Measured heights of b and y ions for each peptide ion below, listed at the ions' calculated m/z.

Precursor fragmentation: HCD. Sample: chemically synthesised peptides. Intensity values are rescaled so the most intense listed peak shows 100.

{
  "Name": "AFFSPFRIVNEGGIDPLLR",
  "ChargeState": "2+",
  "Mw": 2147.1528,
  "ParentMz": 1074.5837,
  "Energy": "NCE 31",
  "peak_list": {"175.119": [9, "y1"], "219.113": [1, "b2"], "498.340": [100, "y4"], "840.494": [4, "y8"], "1065.588": [2, "b9"], "1083.579": [1, "y10"], "1182.648": [2, "y11"], "1308.674": [2, "b11"], "1650.828": [15, "b15"]}
}

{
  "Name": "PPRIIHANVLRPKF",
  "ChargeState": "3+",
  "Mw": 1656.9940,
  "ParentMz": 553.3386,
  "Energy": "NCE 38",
  "peak_list": {"166.086": [49, "y1"], "289.195": [10, "b5 2+"], "294.181": [6, "y2"], "351.214": [13, "b3"], "357.724": [100, "b6 2+"], "391.234": [15, "y3"], "393.243": [35, "b7 2+"], "450.264": [51, "b8 2+"], "464.298": [14, "b4"], "472.787": [4, "y8 2+"], "499.798": [10, "b9 2+"], "541.317": [8, "y9 2+"], "547.335": [14, "y4"], "577.382": [66, "b5"], "634.391": [5, "b11 2+"], "660.419": [39, "y5"], "714.441": [20, "b6"], "746.965": [10, "b13 2+"], "759.488": [27, "y6"], "780.978": [71, "y13 2+"], "873.531": [65, "y7"], "944.568": [59, "y8"], "1081.626": [6, "y9"]}
}

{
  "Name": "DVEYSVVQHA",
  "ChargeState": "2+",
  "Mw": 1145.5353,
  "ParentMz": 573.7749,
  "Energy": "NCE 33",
  "peak_list": {"215.103": [100, "b2"], "227.114": [94, "y2"], "277.158": [1, "y5 2+"], "320.674": [1, "y6 2+"], "344.145": [44, "b3"], "355.172": [27, "y3"], "454.241": [42, "y4"], "507.209": [2, "b4"], "553.309": [13, "y5"], "640.341": [34, "y6"], "803.405": [23, "y7"], "932.447": [17, "y8"]}
}

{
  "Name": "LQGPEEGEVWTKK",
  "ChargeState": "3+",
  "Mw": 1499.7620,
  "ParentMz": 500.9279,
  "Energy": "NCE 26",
  "peak_list": {"147.113": [2, "y1"], "242.150": [15, "b2"], "275.208": [1, "y2"], "299.171": [2, "b3"], "331.205": [2, "y5 2+"], "376.255": [3, "y3"], "424.237": [2, "y7 2+"], "488.759": [1, "y8 2+"], "562.335": [6, "y4"], "601.806": [8, "y10 2+"], "630.317": [100, "y11 2+"], "661.403": [4, "y5"], "694.346": [11, "y12 2+"], "840.373": [2, "b8"], "847.467": [5, "y7"], "976.510": [3, "y8"], "1105.552": [2, "y9"]}
}

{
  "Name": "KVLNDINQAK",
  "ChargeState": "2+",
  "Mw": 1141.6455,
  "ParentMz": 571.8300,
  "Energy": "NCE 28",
  "peak_list": {"147.113": [17, "y1"], "218.150": [16, "y2"], "228.171": [21, "b2"], "341.255": [13, "b3"], "346.208": [7, "y3"], "399.229": [5, "b7 2+"], "455.298": [3, "b4"], "458.248": [3, "y8 2+"], "460.251": [17, "y4"], "463.259": [7, "b8 2+"], "498.777": [3, "b9 2+"], "507.783": [3, "y9 2+"], "570.325": [14, "b5"], "573.336": [25, "y5"], "683.409": [9, "b6"], "688.362": [17, "y6"], "797.452": [7, "b7"], "802.405": [37, "y7"], "915.489": [100, "y8"], "925.510": [8, "b8"], "996.547": [9, "b9"], "1014.558": [41, "y9"]}
}

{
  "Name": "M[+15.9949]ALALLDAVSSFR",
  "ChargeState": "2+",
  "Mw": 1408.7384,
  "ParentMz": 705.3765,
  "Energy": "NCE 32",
  "peak_list": {"175.119": [5, "y1"], "219.080": [58, "b2"], "322.187": [3, "y2"], "332.164": [71, "b3"], "403.201": [32, "b4"], "409.219": [5, "y3"], "496.251": [17, "y4"], "516.285": [11, "b5"], "595.320": [11, "y5"], "629.369": [2, "b6"], "666.357": [38, "y6"], "781.384": [61, "y7"], "894.468": [76, "y8"], "1007.552": [66, "y9"], "1078.589": [100, "y10"], "1191.673": [35, "y11"], "1262.710": [6, "y12"]}
}

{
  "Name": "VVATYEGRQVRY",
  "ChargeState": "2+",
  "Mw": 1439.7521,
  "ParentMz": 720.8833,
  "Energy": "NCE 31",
  "peak_list": {"182.081": [5, "y1"], "199.144": [100, "b2"], "270.181": [36, "b3"], "338.182": [13, "y2"], "371.229": [16, "b4"], "389.720": [66, "y6 2+"], "437.251": [11, "y3"], "454.241": [4, "y7 2+"], "535.773": [6, "y8 2+"], "565.309": [18, "y4"], "586.296": [10, "y9 2+"], "621.815": [37, "y10 2+"], "630.346": [94, "b11 2+"], "671.349": [17, "y11 2+"], "778.432": [12, "y6"], "876.457": [6, "b8"], "907.474": [5, "y7"], "1004.516": [8, "b9"], "1103.584": [14, "b10"], "1242.623": [12, "y10"]}
}

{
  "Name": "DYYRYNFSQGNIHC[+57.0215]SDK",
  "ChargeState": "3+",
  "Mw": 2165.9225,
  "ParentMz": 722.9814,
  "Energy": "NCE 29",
  "peak_list": {"147.113": [65, "y1"], "262.140": [12, "y2"], "279.098": [24, "b2"], "323.634": [18, "y5 2+"], "349.172": [18, "y3"], "438.188": [24, "b6 2+"], "465.709": [24, "y8 2+"], "509.202": [65, "y4"], "555.238": [18, "b8 2+"], "598.262": [18, "b4"], "646.261": [82, "y5"], "759.345": [29, "y6"], "761.325": [29, "b5"], "829.871": [12, "b13 2+"], "863.392": [18, "y14 2+"], "873.388": [29, "y7"], "875.368": [88, "b6"], "930.410": [100, "y8"], "944.923": [41, "y15 2+"], "1010.916": [35, "b16 2+"], "1022.437": [53, "b7"], "1058.468": [18, "y9"], "1109.469": [35, "b8"], "1145.500": [29, "y10"], "1294.549": [18, "b10"], "1408.592": [18, "b11"]}
}

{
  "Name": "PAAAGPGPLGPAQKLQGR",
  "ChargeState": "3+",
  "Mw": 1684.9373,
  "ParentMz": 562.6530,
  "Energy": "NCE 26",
  "peak_list": {"169.097": [31, "b2"], "232.140": [2, "y2"], "240.134": [31, "b3"], "311.171": [20, "b4"], "360.199": [3, "y3"], "365.222": [2, "y6 2+"], "368.193": [12, "b5"], "449.267": [10, "y8 2+"], "473.283": [6, "y4"], "477.778": [9, "y9 2+"], "522.267": [7, "b7"], "582.846": [11, "y11 2+"], "601.378": [5, "y5"], "611.357": [7, "y12 2+"], "659.883": [73, "y13 2+"], "688.394": [91, "y14 2+"], "723.912": [51, "y15 2+"], "729.437": [4, "y6"], "732.404": [3, "b9"], "759.431": [100, "y16 2+"], "789.425": [6, "b10"], "794.950": [44, "y17 2+"], "800.474": [3, "y7"], "897.526": [8, "y8"], "954.548": [9, "y9"], "957.515": [1, "b12"], "1164.685": [1, "y11"]}
}

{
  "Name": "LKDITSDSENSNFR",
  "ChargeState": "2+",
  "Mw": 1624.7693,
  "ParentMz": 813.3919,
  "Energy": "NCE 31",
  "peak_list": {"175.119": [7, "y1"], "242.186": [38, "b2"], "322.187": [4, "y2"], "357.213": [55, "b3"], "436.230": [3, "y3"], "470.297": [16, "b4"], "523.262": [6, "y4"], "571.345": [6, "b5"], "637.305": [13, "y5"], "658.377": [3, "b6"], "756.850": [46, "y13 2+"], "766.348": [8, "y6"], "773.404": [9, "b7"], "853.380": [38, "y7"], "968.407": [24, "y8"], "989.479": [2, "b9"], "1055.439": [63, "y9"], "1103.521": [1, "b10"], "1156.487": [100, "y10"], "1269.571": [30, "y11"], "1384.598": [80, "y12"]}
}

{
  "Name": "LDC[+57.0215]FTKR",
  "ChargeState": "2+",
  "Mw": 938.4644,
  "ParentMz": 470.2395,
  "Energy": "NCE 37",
  "peak_list": {"175.119": [58, "y1"], "229.118": [19, "b2"], "276.169": [4, "y4 2+"], "303.214": [16, "y2"], "356.184": [39, "y5 2+"], "389.149": [8, "b3"], "404.262": [51, "y3"], "413.697": [22, "y6 2+"], "551.330": [69, "y4"], "711.361": [97, "y5"], "765.360": [2, "b6"], "826.388": [100, "y6"]}
}

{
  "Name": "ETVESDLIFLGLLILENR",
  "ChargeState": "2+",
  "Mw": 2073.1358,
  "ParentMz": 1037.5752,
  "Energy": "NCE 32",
  "peak_list": {"175.119": [9, "y1"], "231.098": [7, "b2"], "289.162": [15, "y2"], "330.166": [6, "b3"], "418.204": [8, "y3"], "459.209": [6, "b4"], "531.289": [22, "y4"], "546.241": [1, "b5"], "644.373": [18, "y5"], "661.268": [10, "b6"], "757.457": [17, "y6"], "774.352": [8, "b7"], "870.541": [11, "y7"], "887.436": [5, "b8"], "927.562": [77, "y8"], "1034.504": [2, "b9"], "1040.646": [41, "y9"], "1187.715": [100, "y10"], "1300.799": [40, "y11"], "1413.883": [15, "y12"], "1528.910": [10, "y13"], "1615.942": [14, "y14"], "1744.984": [5, "y15"]}
}

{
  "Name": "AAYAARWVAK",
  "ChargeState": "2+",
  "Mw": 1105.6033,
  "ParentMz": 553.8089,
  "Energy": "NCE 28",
  "peak_list": {"143.081": [19, "b2"], "147.113": [50, "y1"], "218.150": [56, "y2"], "306.145": [25, "b3"], "401.240": [6, "y7 2+"], "482.772": [100, "y8 2+"], "518.290": [44, "y9 2+"], "604.320": [12, "b6"], "659.399": [6, "y5"], "730.436": [31, "y6"], "790.399": [19, "b7"], "801.473": [50, "y7"], "889.468": [69, "b8"], "960.505": [62, "b9"], "964.536": [38, "y8"]}
}